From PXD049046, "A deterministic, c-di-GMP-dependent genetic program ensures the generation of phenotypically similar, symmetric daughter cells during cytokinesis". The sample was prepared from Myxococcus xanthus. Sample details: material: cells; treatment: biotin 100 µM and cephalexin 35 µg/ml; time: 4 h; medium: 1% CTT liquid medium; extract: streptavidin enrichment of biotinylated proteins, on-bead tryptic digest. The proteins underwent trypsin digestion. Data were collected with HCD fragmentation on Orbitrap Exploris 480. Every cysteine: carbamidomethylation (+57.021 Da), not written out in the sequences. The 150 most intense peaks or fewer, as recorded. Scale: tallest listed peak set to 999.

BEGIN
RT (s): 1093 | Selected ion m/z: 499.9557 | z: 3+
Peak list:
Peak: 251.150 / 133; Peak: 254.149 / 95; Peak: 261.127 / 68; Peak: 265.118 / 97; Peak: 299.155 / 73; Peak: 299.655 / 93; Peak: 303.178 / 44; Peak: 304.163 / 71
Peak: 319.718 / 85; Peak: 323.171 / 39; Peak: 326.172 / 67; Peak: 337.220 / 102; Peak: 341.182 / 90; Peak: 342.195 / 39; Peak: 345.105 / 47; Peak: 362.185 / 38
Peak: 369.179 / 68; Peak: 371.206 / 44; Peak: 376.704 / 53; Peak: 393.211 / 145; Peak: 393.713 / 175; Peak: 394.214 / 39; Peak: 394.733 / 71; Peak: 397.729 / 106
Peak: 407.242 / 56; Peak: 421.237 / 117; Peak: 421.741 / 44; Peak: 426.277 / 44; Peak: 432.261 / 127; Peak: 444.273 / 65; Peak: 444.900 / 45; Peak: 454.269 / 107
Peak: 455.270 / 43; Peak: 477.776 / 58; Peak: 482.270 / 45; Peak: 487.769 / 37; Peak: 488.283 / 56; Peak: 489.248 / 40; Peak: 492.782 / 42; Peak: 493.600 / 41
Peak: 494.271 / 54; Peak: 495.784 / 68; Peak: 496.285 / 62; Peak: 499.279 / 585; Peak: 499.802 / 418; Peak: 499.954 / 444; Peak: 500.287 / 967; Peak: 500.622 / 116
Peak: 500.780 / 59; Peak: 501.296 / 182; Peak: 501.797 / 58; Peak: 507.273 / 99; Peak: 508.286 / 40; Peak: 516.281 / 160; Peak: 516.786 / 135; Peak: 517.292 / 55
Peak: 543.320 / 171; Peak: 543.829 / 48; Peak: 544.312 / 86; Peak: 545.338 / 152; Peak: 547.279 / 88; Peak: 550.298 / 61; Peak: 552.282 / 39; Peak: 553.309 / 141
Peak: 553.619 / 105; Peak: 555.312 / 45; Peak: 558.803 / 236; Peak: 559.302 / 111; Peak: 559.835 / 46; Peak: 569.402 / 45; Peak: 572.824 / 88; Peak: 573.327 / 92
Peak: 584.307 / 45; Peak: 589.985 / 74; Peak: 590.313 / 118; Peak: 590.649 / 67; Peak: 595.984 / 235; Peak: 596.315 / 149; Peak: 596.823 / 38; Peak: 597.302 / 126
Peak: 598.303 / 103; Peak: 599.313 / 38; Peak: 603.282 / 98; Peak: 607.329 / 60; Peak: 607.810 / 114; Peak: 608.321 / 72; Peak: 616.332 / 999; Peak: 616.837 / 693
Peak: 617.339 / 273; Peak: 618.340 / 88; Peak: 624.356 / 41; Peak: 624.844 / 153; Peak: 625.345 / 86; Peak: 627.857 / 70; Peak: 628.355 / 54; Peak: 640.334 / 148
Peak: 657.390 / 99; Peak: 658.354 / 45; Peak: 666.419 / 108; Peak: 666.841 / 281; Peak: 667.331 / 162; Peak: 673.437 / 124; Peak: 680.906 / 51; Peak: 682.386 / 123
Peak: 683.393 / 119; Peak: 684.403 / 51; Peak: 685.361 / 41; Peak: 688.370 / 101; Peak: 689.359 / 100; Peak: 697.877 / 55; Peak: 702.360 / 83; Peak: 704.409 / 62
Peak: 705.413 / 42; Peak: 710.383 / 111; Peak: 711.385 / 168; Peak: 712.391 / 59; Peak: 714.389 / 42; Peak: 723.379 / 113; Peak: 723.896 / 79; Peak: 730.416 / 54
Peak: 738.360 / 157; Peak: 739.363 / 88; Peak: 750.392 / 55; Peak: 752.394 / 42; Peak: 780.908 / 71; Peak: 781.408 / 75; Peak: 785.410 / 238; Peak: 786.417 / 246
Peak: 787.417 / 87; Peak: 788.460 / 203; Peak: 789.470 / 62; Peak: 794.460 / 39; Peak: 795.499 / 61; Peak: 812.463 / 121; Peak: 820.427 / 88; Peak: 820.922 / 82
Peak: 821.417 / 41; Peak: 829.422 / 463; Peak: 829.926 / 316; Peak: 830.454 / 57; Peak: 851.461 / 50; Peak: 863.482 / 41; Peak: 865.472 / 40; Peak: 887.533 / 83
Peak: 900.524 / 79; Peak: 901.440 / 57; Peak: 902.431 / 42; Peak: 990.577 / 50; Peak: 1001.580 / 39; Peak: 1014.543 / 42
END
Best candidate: HLEKPVHISVNPK, 0.90
Chemical formula: C68H112N20O18
Explained intensity: 12%
From protein: Large ribosomal subunit protein bL25 (rplY, Q1D293)
Organism: Myxococcus xanthus
Neutral mass: 1496.845 Da
Order taken from the database: S9-N11, P12-K13
Annotation:
251.15: b2
303.18: b5²⁺
341.18: y3-NH3
362.19: b3-H2O
397.73: y7²⁺
421.24: b7²⁺
421.74: b7²⁺ isotope
454.27: y12³⁺
477.78: b8²⁺
494.27: prec-NH3³⁺
495.78: y9²⁺
496.29: y9²⁺ isotope
499.95: prec³⁺
508.29: b4
544.31: y5
559.84: y10²⁺
624.36: y11²⁺
627.86: b11²⁺
628.36: b11²⁺ isotope
657.39: y6
680.91: y12²⁺
704.41: b6
705.41: b6 isotope
794.46: y7
990.58: y9
Apparently also in the isolation window: VRDEPIPAEELAR, charge 3, m/z 498.94; its peaks: b3 371.21, y4 488.28, b5 597.30, b6 710.38, y7 785.41